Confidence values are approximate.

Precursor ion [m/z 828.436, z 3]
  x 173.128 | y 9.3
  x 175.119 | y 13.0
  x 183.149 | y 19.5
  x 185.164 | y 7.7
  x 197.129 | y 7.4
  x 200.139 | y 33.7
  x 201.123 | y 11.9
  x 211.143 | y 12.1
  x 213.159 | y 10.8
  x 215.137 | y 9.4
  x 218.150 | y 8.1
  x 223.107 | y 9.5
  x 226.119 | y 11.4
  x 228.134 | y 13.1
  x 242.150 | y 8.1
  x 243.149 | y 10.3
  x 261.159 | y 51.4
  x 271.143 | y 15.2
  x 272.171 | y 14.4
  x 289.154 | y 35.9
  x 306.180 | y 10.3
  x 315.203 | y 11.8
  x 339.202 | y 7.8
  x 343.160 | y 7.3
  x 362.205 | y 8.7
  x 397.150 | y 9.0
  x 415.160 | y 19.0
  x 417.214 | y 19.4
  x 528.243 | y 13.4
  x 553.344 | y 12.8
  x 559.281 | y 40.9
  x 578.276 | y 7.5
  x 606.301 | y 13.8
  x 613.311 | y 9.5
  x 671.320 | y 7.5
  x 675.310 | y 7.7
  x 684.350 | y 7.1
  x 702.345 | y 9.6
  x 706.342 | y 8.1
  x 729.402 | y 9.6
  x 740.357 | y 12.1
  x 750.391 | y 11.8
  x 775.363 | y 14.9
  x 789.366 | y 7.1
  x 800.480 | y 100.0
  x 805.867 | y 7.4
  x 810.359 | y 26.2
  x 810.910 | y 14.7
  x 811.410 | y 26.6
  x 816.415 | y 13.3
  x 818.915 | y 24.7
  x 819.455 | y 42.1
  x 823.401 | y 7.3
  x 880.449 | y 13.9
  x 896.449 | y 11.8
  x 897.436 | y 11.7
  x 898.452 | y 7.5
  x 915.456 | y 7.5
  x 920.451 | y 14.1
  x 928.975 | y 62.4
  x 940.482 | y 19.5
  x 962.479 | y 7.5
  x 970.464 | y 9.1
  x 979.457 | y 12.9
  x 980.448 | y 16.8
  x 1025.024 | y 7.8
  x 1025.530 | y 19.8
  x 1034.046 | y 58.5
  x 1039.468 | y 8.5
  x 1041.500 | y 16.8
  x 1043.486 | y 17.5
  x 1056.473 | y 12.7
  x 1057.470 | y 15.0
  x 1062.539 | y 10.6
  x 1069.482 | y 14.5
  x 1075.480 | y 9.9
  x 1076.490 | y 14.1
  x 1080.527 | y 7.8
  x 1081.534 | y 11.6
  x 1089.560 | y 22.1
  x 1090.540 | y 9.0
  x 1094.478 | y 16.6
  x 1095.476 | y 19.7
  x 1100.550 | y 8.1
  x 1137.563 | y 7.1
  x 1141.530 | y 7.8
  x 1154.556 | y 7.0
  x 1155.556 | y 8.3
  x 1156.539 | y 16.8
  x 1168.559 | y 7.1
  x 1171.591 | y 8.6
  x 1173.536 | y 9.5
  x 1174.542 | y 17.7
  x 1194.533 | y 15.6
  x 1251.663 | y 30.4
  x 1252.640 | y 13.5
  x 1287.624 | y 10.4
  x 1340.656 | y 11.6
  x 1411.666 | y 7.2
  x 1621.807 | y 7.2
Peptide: [Acetyl]-VFQPLPHENKPLTLSSYQTNK, probability 85%; other, probability 15%
Molecular formula: C113H175N29O34 | Calculated monoisotopic mass: 2482.2856 Da | Bond coverage: 10 of 20 | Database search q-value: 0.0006 | Organism: Mus musculus | Precursor neutral mass: 2482.286 Da | Order not shown by the fragments: P4-L5, H7-K10, P11-T13, L14-S15, S16-Q18, N20-K21
Assignments: 261.159 -> y2, 271.143 -> b2-H2O, 289.154 -> b2, 339.202 -> internal-QPL, 362.205 -> y3, 417.214 -> b3, 606.301 -> internal-PHENK, 740.357 -> y6, 810.359 -> y7-NH3, 880.449 -> y15++, 920.451 -> y16-NH3++, 928.975 -> y16++, 940.482 -> y8, 1025.024 -> y18-H2O++, 1025.530 -> y18-NH3++, 1034.046 -> y18++, 1089.560 -> y19-NH3++, 1137.563 -> y10-NH3, 1171.591 -> y20++, 1251.663 -> y11

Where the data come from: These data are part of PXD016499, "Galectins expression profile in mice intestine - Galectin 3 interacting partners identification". Species sampled: Mus musculus. Conditions of this sample: strain: C57BL/6; material: jejunum enterocytes. The sample was digested using trypsin. Precursors were fragmented using HCD.